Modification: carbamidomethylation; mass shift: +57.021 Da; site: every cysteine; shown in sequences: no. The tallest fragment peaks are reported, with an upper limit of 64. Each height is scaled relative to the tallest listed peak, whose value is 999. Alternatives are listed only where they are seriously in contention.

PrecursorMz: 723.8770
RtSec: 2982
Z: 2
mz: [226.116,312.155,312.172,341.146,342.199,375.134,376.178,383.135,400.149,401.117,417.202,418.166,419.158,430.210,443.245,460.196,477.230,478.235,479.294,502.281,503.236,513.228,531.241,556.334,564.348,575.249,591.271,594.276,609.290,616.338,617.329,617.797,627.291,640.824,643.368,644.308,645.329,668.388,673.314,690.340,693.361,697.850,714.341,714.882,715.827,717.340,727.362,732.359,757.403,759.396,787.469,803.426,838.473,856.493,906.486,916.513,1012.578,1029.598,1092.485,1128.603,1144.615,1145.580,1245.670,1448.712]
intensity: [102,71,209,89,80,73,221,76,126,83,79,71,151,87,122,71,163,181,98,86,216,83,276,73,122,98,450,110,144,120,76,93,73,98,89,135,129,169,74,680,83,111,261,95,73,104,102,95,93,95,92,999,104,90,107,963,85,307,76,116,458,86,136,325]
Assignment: NSTDIILVNTNDK
Chance of being right: 99%
Monoisotopic mass: 1445.7362 Da
Bond coverage: 9 of 12
From protein: Hypothetical lipoprotein (Fjoh_1435, A5FK08)
Peak annotations: 803.43 y7, 916.51 y8, 690.34 y6, 1144.62 y10, 591.27 y5, 1029.60 y9, 531.24 b5, 376.18 y3, 477.23 y4, 1245.67 y11, 400.15 b4-H2O, 838.47 b8-H2O, 714.88 precursor-H2O++, 757.40 b7, 856.49 b8, 1012.58 y9-NH3, 513.23 b5-H2O, 673.31 y6-NH3, 627.29 b6-NH3, 460.20 y4-NH3

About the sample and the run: The sample comes from Flavobacterium johnsoniae. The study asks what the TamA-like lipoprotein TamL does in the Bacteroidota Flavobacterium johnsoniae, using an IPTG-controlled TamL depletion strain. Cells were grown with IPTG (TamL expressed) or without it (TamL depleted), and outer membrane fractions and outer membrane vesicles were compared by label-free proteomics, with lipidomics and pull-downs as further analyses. The sample: medium: CYE medium. Protease used: trypsin. The instrument used was timsTOF Pro.